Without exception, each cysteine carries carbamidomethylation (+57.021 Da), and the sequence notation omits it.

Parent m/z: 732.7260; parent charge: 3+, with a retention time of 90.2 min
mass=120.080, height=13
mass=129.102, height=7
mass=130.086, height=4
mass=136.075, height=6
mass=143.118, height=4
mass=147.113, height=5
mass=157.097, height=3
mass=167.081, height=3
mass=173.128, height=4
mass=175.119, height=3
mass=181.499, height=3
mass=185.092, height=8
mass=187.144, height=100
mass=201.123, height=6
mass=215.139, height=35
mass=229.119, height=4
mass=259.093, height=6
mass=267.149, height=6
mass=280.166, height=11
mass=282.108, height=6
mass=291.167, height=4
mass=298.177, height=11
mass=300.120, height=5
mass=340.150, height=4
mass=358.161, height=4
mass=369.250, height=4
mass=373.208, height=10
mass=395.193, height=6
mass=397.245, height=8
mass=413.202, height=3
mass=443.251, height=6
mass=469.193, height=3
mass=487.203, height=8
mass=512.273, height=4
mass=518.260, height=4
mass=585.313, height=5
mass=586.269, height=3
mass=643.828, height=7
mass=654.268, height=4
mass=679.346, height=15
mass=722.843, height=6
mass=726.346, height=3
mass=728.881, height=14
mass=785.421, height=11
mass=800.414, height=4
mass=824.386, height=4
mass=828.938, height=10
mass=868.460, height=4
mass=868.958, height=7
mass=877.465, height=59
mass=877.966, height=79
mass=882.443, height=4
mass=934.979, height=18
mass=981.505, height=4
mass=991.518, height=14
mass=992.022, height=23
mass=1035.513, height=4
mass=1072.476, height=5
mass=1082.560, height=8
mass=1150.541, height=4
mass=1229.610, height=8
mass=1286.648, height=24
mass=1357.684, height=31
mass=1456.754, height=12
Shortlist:
* TLLDPSLVAGFTVRYGNTGSK, probability 99%
Mods: none | Precursor mass error: -1.1 ppm | Matched intensity: 83% | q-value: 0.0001 | Measured neutral mass: 2195.156 Da | Residues the ladder does not order: T1-L2, G10-F11, Y15-T18, G19-S20
Assigned peaks:
immonium F 120.080
y_1-H2O 129.102
y_1-NH3 130.086
immonium Y 136.075
y_1 147.113
internal PS-CO 157.097
internal PS-H2O 167.081
internal SL-CO 173.128
internal PS 185.092
a_2 187.144
internal SL 201.123
b_2 215.139
internal LD 229.119
internal PSL-H2O 280.166
internal DPS-H2O 282.108
y_3 291.167
internal PSL 298.177
internal DPS 300.120
internal PSLV 397.245
internal LDPS 413.202
b_4 443.251
y_12^2 643.828
y_13^2 679.346
y_7 726.346
y_14^2 728.881
y_15^2 785.421
y_16^2 828.938
y_17-H2O^2 868.460
y_17-NH3^2 868.958
y_17^2 877.465
y_17^2 13C 877.966
y_8 882.443
y_18^2 934.979
y_9 981.505
y_19^2 991.518
y_19^2 13C 992.022
y_10 1082.560
y_12 1286.648
y_13 1357.684
y_14 1456.754

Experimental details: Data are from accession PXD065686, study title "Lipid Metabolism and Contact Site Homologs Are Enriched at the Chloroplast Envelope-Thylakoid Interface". organism=Lathyrus oleraceus. The sample: material: chloroplast membrane fraction; extract: sucrose gradient membrane fraction, in-gel tryptic digest. enzyme=trypsin. Instrument | Orbitrap Eclipse.